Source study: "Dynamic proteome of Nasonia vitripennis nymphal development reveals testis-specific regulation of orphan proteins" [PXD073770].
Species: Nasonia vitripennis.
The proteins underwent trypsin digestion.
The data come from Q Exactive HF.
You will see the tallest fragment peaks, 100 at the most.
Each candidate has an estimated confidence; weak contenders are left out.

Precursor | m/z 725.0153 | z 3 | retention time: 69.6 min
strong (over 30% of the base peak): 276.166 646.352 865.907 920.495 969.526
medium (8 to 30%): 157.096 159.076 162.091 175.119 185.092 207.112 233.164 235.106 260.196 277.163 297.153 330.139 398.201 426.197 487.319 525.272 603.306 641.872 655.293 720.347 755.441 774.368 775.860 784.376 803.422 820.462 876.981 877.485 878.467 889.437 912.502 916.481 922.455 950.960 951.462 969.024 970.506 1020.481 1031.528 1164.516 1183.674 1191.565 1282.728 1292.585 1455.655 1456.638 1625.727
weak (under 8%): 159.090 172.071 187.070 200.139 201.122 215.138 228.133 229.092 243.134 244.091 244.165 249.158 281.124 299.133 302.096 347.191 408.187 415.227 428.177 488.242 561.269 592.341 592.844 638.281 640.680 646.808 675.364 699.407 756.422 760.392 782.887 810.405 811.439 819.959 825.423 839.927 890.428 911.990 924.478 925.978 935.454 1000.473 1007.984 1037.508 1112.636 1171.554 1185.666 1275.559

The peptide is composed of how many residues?
18 residues long.

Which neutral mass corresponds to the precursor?
Taking the proton mass 1.00728 off the m/z and then multiplying by 3 gives 2172.024 Da.

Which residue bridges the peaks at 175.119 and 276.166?
The separation is 101.047, consistent with threonine (T) at residue mass 101.048.

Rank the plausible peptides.
TGNGLYQFQDYLREPDTR
Est. probability: 0.99

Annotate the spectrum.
{"276.17": "y2", "865.91": "y13++", "784.38": "y12++", "951.46": "y15++ M+1", "720.35": "y11++", "950.96": "y15++", "922.46": "y14++", "159.08": "b2", "175.12": "y1", "775.86": "y12-NH3++", "426.20": "b5-NH3", "1031.53": "y8-H2O", "330.14": "b4", "525.27": "y8++", "488.24": "y4", "646.81": "y10++", "229.09": "internal GNG", "1007.98": "y16++"}

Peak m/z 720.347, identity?
For m/z 720.347, the assignment is y11++: the last 11 residues (FQDYLREPDTR), charge 2+.

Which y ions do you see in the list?
y1, y2, y4, y8, y10, y11, y12, y13, y14, y15 and y16.

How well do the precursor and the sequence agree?
Taking 725.0151 as the calculated m/z, the error equals +0.2 ppm.

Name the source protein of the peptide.
Sodium/potassium-transporting ATPase subunit beta-2 (100120601, A0A7M7G5S3), residues 8 to 25.